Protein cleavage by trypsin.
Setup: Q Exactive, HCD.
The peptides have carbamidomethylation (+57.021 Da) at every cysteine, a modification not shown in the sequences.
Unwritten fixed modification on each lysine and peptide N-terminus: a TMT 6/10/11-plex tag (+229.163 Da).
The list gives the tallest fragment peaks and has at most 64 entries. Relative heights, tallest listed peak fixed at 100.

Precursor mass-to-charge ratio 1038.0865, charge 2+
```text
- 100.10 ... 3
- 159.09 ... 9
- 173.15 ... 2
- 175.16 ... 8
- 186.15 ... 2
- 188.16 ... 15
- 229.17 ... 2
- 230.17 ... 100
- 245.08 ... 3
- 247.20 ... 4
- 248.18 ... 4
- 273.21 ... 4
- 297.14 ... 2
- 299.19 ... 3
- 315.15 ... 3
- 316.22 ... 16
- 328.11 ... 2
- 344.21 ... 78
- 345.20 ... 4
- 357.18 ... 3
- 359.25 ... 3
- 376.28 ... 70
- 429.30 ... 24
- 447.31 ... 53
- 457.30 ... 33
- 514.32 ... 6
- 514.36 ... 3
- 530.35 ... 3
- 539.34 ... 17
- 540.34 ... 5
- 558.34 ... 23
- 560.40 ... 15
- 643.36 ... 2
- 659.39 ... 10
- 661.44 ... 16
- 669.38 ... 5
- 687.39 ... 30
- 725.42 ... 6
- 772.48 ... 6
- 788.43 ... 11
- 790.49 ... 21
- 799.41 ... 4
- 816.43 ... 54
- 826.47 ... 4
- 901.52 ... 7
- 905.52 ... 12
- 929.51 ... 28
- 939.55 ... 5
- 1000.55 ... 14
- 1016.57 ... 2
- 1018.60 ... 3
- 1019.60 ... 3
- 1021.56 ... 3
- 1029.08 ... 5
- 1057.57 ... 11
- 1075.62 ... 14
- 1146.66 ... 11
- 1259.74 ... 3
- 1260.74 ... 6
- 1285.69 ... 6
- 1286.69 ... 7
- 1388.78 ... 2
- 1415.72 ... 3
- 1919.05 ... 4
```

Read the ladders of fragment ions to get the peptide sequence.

For the precursor at m/z 1038.0865 in charge state 2+, the neutral mass is 2074.158 Da.

y series from the C-terminal end, starting value H2O + H+ (19.018):
y1 376.28: +357.26 = K(+229.16)
y2 447.31: +71.03 = A
y3 560.40: +113.09 = L/I
y4 661.44: +101.04 = T
y5 790.49: +129.05 = E
y6 905.52: +115.03 = D
y7 1018.60: +113.08 = L/I
y8 1075.62: +57.02 = G
y9 1146.66: +71.04 = A
y10 1259.74: +113.08 = L/I
y11 1388.78: +129.04 = E
From the last y ion to the whole peptide (MH+): 686.39 = a gap, left open

b series, N-terminal end first, starting from the mass of a proton (1.007):
b1 344.21: +343.20 = N with the terminal +229.16
b2 457.30: +113.09 = L/I
b3 558.34: +101.04 = T
b4 687.39: +129.05 = E
b5 816.43: +129.04 = E
b6 929.51: +113.08 = L/I
b7 1000.55: +71.04 = A
b8 1057.57: +57.02 = G
b10 1285.69: +228.12 = a mass that would fit D + L/I, or E + V

The matched peptide is NLTEELAGLDETIAK, calculated mass 2074.156 Da. These steps cannot tell L from I.

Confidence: 0.99
Peak assignments: whole tag 230.17, int. DE 245.08, a1 316.22, b1 344.21, int. AGLD 357.18, y1-NH3 359.25, y1 376.28, a2 429.30, y2 447.31, b2 457.30, a3 530.35, b3-H2O 540.34, b3 558.34, y3 560.40, a4 659.39, y4 661.44, b4-H2O 669.38, b4 687.39, y5-H2O 772.48, a5 788.43, y5 790.49, b5-NH3 799.41, b5 816.43, a6 901.52, y6 905.52, b6 929.51, b7 1000.55, y7 1018.60, y7 isotope 1019.60, prec-H2O 2+ 1029.08, b8 1057.57, y8 1075.62, y9 1146.66, y10 1259.74, b10 1285.69, b10 isotope 1286.69, y11 1388.78